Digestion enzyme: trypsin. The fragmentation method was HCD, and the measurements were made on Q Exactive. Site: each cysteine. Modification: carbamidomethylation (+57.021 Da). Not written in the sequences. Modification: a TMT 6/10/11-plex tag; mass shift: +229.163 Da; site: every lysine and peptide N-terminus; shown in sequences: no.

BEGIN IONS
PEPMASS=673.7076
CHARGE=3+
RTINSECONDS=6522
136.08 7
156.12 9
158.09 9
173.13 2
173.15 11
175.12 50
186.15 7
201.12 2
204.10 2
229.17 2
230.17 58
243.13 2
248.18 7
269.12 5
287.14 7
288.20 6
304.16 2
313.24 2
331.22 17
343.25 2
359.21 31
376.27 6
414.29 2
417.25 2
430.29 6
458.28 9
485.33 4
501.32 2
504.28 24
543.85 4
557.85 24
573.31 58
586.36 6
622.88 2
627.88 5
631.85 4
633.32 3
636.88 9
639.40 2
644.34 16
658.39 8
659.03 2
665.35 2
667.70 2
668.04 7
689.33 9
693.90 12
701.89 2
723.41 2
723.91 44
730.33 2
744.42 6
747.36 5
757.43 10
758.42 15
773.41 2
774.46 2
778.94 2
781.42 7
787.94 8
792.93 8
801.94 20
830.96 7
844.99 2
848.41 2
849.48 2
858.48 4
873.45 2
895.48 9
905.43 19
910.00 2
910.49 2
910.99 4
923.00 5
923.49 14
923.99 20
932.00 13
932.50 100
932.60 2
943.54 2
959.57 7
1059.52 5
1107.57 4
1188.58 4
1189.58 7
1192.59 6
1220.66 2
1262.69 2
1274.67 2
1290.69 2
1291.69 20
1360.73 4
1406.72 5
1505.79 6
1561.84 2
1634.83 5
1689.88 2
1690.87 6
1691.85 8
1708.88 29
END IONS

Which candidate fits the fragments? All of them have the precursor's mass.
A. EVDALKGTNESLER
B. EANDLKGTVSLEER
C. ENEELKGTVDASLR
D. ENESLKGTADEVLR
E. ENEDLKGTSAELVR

EVDALKGTNESLER, labeled A.

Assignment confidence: 0.99
Peaks accounted for:
y1	175.12
y2	304.16
y3	417.25
y4	504.28
y5	633.32
y6	747.36
y7	848.41
y8	905.43
y9	1262.69
y9++	631.85
y11++	723.91
y12	1561.84
y12++	781.42
y13++	830.96
b1	359.21
b2	458.28
b3	573.31
b4	644.34
b5	757.43
b6++	557.85
b7++	586.36
b8++	636.88
b9++	693.90
b10++	758.42
b11++	801.94
b12++	858.48
b13++	923.00
y1-NH3	158.09
y2-NH3	287.14
y6-NH3	730.33
b8-H2O++	627.88
b11-H2O++	792.93
b12-H2O++	849.48
a1	331.22
a2	430.29
precursor-H2O+++	667.70
precursor-NH3+++	668.04
int SL-CO	173.13
int SL	201.12
int LE	243.13
whole tag	230.17